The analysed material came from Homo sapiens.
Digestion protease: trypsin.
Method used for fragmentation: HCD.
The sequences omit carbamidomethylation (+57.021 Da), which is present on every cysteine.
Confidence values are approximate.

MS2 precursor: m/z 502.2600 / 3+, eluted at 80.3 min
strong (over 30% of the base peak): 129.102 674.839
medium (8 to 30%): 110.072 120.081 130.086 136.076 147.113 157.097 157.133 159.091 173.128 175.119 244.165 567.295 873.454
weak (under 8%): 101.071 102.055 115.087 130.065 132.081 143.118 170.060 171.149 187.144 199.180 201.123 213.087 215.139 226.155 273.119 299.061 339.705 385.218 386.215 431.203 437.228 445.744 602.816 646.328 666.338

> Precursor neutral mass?
1503.758 Da. Working: subtract the proton mass 1.00728 from the m/z, then multiply by 3.

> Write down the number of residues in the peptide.
A total of 14 residues.

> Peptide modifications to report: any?
No, none to report.

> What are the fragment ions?
175.12 → y_1
339.71 → y_5^2
445.74 → y_7^2
567.30 → y_9^2
602.82 → y_10^2
646.33 → y_11^2
674.84 → y_12^2
157.10 → b_2
873.45 → y_7-NH3
437.23 → y_7-NH3^2
129.10 → a_2
173.13 → internal VT-CO
201.12 → internal VT
213.09 → internal PD
273.12 → internal GSAG
120.08 → imm F
159.09 → imm W

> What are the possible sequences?
GVGSAGWPDRVTFR - 99%

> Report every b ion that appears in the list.
b2.